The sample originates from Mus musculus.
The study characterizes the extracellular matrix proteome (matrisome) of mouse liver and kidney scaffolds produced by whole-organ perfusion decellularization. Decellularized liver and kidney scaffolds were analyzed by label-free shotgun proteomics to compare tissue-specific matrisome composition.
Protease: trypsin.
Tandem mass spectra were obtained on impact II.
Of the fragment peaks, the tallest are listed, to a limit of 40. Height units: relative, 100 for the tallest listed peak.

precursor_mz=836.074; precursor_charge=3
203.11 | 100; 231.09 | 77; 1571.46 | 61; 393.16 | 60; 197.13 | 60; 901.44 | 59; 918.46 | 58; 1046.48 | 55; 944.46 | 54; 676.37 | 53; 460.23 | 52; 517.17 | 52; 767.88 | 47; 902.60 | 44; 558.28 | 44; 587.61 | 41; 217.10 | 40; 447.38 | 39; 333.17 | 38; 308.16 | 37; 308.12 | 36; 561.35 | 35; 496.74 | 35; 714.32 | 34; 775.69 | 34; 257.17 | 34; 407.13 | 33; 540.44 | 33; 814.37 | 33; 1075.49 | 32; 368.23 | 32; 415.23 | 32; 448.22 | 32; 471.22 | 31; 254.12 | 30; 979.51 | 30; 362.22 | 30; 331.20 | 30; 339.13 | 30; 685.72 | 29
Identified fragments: 203.11 [a2], 231.09 [b2], 901.44 [y8-NH3], 918.46 [y8], 1046.48 [b9], 558.28 [y10-NH3++]
Potential peptides:
1. TEIDKPSQM(ox)QVTDVQDNSISVR 25%
2. TEIDKP(ox)SQMQVTDVQDNSISVR 10%